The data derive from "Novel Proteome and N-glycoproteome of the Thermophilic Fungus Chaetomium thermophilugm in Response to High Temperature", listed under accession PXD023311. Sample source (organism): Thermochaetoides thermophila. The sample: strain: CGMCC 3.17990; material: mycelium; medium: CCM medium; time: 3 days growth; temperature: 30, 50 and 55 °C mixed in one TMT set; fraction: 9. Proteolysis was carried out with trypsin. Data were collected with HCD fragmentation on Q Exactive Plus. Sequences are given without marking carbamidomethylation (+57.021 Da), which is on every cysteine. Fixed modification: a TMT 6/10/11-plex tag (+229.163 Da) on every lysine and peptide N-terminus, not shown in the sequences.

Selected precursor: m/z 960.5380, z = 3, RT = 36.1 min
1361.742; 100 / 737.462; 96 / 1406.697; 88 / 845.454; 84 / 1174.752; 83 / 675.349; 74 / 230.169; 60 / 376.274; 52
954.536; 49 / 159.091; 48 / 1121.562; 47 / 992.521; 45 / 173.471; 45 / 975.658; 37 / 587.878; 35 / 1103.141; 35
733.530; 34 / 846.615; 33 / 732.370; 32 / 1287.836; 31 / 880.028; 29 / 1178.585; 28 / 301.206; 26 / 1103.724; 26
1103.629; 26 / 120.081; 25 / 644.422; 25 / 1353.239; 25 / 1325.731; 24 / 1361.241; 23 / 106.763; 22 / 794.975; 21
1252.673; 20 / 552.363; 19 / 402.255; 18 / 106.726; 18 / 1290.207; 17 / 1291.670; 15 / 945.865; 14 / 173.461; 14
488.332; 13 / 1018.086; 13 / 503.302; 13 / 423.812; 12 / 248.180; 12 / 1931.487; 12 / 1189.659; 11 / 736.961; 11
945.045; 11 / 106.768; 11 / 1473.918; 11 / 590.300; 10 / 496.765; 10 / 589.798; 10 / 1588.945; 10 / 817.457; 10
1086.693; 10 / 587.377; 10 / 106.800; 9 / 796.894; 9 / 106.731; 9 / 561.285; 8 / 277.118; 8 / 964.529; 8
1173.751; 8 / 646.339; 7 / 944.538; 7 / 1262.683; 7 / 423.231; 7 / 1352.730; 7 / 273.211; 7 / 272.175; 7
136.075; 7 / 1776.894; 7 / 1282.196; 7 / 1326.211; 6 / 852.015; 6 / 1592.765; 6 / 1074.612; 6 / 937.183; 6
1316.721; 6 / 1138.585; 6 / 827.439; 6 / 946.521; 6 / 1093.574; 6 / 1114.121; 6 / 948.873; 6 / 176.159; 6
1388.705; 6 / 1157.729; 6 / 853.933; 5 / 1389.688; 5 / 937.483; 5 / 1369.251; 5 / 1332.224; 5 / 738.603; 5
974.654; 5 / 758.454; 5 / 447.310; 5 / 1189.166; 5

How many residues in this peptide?
Peptide length = 20 residues.

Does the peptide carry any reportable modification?
No, none to report.

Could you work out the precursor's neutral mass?
M = (m/z − 1.00728) × 3 = 2878.592 Da.

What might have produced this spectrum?
ATTGDGLFEGLDWLAQEIKK
Est. probability: 99%

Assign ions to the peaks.
120.081 imm(F)
159.091 imm(W)
230.169 tag ion
273.211 a1
277.118 internal-FE
301.206 b1
376.274 y1
402.255 b2
423.812 y3²⁺
488.332 y4²⁺
503.302 b3
552.363 y5²⁺
587.878 y6²⁺
644.422 y7²⁺
675.349 b5
732.370 b6
733.530 y2
737.462 y8²⁺
794.975 y9²⁺
817.457 a7
827.439 b7-H2O
845.454 b7
846.615 y3
880.028 y11²⁺
954.536 precursor-H2O³⁺
964.529 a8
975.658 y4
992.521 b8
1018.086 y13²⁺
1086.693 y5-NH3
1093.574 a9
1103.141 y15²⁺
1103.724 y5
1121.562 b9
1157.729 y6-NH3
1174.752 y6
1178.585 b10
1189.166 y17²⁺
1189.659 y17²⁺+i
1252.673 b19²⁺
1287.836 y7
1290.207 y19²⁺
1291.670 b11
1406.697 b12
1473.918 y8
1588.945 y9
1592.765 b13
1776.894 b15